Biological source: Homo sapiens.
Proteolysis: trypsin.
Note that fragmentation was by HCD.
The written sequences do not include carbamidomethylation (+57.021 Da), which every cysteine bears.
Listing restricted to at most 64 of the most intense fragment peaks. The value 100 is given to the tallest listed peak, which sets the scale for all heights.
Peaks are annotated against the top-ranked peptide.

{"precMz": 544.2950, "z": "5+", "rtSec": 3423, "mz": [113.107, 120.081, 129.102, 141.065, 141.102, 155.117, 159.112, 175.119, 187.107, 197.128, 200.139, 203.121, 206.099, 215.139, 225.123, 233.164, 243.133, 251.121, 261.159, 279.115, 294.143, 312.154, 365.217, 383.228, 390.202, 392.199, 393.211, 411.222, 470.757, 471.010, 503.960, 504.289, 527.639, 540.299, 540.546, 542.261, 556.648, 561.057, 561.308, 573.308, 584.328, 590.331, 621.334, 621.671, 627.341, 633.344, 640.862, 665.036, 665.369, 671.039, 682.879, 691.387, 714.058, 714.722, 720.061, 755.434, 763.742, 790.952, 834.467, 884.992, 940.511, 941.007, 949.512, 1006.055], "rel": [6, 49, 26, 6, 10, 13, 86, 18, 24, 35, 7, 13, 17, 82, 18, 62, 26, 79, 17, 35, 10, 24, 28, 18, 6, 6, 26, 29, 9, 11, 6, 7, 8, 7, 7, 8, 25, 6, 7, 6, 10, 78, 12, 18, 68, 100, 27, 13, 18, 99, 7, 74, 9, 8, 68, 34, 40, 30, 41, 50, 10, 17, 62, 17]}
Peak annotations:
120.08	imm F
159.11	internal-SV-CO
175.12	y1
187.11	internal-SV
200.14	internal-AK
215.14	a2
225.12	b2-H2O
233.16	internal-FI-CO
243.13	b2
251.12	internal-MF-CO
261.16	internal-FI
279.12	internal-MF
312.15	b3-H2O
390.20	internal-FIE
392.20	internal-MFI
411.22	b4-H2O
503.96	y12+++
527.64	y13+++
542.26	b5-H2O
556.65	y14+++
590.33	y15+++
633.34	y16+++
640.86	y10++
671.04	y17+++
682.88	y11-NH3++
691.39	y11++
720.06	y18+++
755.43	y12++
763.74	y19+++
790.95	y13++
834.47	y14++
884.99	y15++
940.51	y16-H2O++
941.01	y16-NH3++
949.51	y16++
1006.06	y17++
First choice: ELSVMFIETSAKTGYNVKQLFRR
Confidence in the match: 99%
Modified residues: none; Elemental formula: C122H197N33O35S; Theoretical neutral mass: 2716.4371 Da; Bond coverage: 12 of 22; Protein's organism: Homo sapiens; Measured neutral mass: 2716.439 Da; Residues whose order the peaks leave open: E1-L2, S3-V4, G14-R22